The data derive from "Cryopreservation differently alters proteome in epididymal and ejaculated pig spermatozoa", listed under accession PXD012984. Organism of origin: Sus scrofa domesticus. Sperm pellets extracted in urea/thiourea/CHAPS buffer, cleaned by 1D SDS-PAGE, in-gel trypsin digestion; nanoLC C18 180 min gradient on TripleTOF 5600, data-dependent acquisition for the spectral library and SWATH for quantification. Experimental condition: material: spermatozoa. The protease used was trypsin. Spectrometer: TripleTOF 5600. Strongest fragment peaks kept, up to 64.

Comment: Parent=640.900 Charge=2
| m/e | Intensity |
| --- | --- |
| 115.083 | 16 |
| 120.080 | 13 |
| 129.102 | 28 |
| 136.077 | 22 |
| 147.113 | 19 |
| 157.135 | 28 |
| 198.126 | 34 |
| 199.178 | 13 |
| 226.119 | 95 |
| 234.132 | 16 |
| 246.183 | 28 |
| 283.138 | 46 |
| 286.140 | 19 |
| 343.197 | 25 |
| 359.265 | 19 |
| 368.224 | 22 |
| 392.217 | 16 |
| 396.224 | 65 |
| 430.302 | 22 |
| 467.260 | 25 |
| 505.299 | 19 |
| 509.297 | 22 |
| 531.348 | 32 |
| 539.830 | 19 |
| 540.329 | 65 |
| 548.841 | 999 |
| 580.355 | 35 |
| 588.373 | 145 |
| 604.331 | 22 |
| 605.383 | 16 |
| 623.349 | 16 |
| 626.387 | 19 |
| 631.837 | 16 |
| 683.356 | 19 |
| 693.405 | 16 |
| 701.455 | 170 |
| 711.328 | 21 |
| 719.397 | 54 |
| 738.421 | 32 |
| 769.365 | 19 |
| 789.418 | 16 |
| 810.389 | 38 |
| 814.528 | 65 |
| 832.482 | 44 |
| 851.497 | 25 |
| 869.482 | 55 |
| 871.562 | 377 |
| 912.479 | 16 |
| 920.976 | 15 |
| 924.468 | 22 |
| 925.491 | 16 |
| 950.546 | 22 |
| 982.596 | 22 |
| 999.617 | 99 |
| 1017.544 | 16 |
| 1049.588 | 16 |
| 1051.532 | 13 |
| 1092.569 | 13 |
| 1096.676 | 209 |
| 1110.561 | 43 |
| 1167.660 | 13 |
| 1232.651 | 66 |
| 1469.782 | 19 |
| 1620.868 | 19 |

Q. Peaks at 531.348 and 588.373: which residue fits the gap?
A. A residue mass of 57.021, that of glycine (G), matches the observed gap of 57.025.

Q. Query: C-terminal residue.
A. K = lysine.

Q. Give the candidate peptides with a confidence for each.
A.
1) ALPQGILGTALVK: 99%

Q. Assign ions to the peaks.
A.
y11++	548.841
y9+	871.562
y11+	1096.676
y7+	701.455
y6+	588.373
y10+	999.617
internal-PQ	226.119
internal-LPQG	396.224
y11-NH3++	540.329
internal-PQG	283.138
internal-PQ-CO	198.126
y5+	531.348
y1-H2O+	129.102
a2+	157.135
y2+	246.183
b5+	467.260
b9+	851.497
internal-LGTA	343.197
y10-NH3+	982.596
y4+	430.302
y1+	147.113
y3+	359.265
y11-H2O++	539.830
y12++	605.383

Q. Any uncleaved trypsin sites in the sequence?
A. No missed cleavages.